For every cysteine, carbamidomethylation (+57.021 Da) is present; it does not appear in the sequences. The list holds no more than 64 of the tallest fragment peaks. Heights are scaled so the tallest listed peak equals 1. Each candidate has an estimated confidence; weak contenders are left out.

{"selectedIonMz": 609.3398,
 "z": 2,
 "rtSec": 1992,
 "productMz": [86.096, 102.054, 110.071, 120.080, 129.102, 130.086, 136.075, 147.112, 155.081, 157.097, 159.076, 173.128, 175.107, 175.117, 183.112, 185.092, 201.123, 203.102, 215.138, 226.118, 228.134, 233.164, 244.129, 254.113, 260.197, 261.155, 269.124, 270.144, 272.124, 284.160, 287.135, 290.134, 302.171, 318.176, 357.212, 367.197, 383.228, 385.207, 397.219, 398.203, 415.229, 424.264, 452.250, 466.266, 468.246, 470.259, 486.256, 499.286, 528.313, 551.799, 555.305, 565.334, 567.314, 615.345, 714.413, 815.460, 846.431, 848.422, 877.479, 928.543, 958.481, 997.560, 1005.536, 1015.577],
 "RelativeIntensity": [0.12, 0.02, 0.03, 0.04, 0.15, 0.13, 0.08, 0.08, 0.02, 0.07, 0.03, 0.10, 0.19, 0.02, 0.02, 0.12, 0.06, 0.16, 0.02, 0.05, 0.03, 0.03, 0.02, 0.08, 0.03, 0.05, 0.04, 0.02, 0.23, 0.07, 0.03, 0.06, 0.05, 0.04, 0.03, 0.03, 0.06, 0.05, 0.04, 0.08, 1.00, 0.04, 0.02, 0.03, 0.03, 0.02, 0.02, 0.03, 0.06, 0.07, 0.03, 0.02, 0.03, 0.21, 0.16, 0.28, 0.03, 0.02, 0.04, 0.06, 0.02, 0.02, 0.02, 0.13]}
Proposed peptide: TTSLTVSIPGNK
Conf.: secure, 99%
Calculated mass: 1216.6663 Da; Explained intensity: 78%; From protein: Probable sigma-54 modulation protein (raiA, A0A0H5B653); Organism: Prevotella intermedia; Neutral mass: 1216.665 Da; Residues whose order the peaks leave open: none
Matched peaks:
- L/I immonium, 86.096
- y1-H2O, 129.102
- y1-NH3, 130.086
- y1, 147.112
- int(PG), 155.081
- int(SL-CO), 173.128
- a2, 175.107
- int(SL-H2O), 183.112
- b2-H2O, 185.092
- int(SL), 201.123
- b2, 203.102
- int(LT), 215.138
- y2-NH3, 244.129
- y2, 261.155
- int(PGN), 269.124
- b3-H2O, 272.124
- int(TSL-H2O), 284.160
- b3, 290.134
- int(TSL), 302.171
- y3, 318.176
- b4-H2O, 385.207
- y4-H2O, 397.219
- y4-NH3, 398.203
- y4, 415.229
- b5-H2O, 486.256
- y10-H2O++, 499.286
- y5, 528.313
- y6, 615.345
- y7, 714.413
- y8, 815.460
- y9, 928.543
- y10-H2O, 997.560
- y10, 1015.577

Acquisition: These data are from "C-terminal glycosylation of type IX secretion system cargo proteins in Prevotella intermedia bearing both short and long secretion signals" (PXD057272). This sample is of Prevotella intermedia ATCC 25611 = DSM 20706 origin. Sample conditions: strain: ATCC 25611; medium: brain-heart infusion and tryptic soy broth with hemin, vitamin K and cysteine; time: 24 h growth. The peptides result from digestion with trypsin. Which instrument? Orbitrap Fusion Lumos.